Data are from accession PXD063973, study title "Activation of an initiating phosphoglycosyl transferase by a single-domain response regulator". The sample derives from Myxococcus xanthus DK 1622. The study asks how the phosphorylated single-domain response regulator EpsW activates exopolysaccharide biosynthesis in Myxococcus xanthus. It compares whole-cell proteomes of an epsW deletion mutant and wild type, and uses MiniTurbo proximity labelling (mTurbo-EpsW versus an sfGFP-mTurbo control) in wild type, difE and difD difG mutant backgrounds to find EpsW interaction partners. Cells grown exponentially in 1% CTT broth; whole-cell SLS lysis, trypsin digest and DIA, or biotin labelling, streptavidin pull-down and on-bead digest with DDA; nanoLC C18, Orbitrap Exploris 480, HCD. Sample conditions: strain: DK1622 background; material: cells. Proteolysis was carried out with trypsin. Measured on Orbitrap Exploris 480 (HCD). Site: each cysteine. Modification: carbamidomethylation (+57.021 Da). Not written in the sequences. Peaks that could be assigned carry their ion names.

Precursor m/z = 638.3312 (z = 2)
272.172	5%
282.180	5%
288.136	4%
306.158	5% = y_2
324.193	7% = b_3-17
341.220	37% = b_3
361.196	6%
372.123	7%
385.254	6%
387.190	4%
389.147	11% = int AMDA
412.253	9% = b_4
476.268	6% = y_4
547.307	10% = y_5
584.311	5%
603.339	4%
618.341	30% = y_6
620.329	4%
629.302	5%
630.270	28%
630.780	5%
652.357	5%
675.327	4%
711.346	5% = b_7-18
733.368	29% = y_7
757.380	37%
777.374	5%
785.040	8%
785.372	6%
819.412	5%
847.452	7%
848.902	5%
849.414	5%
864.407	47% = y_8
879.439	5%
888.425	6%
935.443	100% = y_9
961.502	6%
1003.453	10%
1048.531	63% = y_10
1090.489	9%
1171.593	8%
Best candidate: NLLAMDAAGIMR
Match probability: 0.99
Backbone bonds with an ion: 8 of 11
Protein match: Uncharacterized protein (MXAN_3392, Q1D6Y4)
Position in protein: 16-27
Protein's organism: Myxococcus xanthus